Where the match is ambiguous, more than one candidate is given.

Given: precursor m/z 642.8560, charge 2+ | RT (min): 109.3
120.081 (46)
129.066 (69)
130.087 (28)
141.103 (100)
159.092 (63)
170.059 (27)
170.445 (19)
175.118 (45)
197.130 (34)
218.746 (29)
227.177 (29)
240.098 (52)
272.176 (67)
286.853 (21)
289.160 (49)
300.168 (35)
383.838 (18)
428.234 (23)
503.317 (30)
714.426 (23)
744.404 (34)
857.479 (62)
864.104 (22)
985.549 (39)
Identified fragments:
m/z 159.092: W immonium
m/z 175.118: y1
m/z 272.176: a2
m/z 289.160: y2
m/z 300.168: b2
m/z 428.234: b3
m/z 744.404: y6
m/z 857.479: y7
m/z 985.549: y8
Proposed peptides:
- IWQLLNVENR (prob. 0.99)
Formula: C58H93N17O16
Error: -0.9 ppm
Share of listed intensity explained: 43%
Bond coverage: 5 of 9
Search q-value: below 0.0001
Protein match: Methionine synthase (metH, B4EYS2)
Location: 1148-1157
Observed mass: 1283.697 Da

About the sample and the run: Organisms in this study: Candida albicans and Proteus mirabilis HI4320. Recorded for this sample: strain: HI4320; medium: KBM cell culture medium; treatment: none (unconditioned medium); time: 5 h. Proteins were proteolysed with trypsin. Run on Q Exactive HF.